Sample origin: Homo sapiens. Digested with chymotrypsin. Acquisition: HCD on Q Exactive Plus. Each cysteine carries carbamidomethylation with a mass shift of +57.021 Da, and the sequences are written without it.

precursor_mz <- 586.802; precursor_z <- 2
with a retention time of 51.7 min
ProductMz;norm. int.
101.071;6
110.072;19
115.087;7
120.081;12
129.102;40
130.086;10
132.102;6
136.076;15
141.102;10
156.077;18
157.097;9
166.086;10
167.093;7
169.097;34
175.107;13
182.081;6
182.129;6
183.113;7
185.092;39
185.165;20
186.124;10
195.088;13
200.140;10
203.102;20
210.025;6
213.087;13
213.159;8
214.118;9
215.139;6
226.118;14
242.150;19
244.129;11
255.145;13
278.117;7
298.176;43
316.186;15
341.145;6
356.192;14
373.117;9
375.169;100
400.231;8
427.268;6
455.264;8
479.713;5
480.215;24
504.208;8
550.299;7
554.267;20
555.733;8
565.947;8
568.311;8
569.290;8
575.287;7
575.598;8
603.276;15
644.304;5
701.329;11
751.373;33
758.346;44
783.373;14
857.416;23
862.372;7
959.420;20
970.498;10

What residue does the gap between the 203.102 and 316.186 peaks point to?
The two peaks differ by 113.084; this matches leucine or isoleucine (L/I), residue mass 113.084.

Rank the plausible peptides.
TTLVGGPEYVH, 99%

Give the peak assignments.
- 758.346: y7
- 298.176: b3-H2O
- 185.092: b2-H2O
- 857.416: y8
- 203.102: b2
- 110.072: immonium H
- 156.077: y1
- 316.186: b3
- 136.076: immonium Y
- 255.145: y2
- 175.107: a2
- 701.329: y6
- 970.498: y9
- 214.118: internal-VGG
- 341.145: internal-GGPE
- 644.304: y5

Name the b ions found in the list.
b2 and b3.

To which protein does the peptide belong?
Serine/threonine-protein phosphatase 2A 65 kDa regulatory subunit A alpha isoform (PPP2R1A, P30153), residues 77 to 87.

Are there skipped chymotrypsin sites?
2 skipped, after L3 and Y9.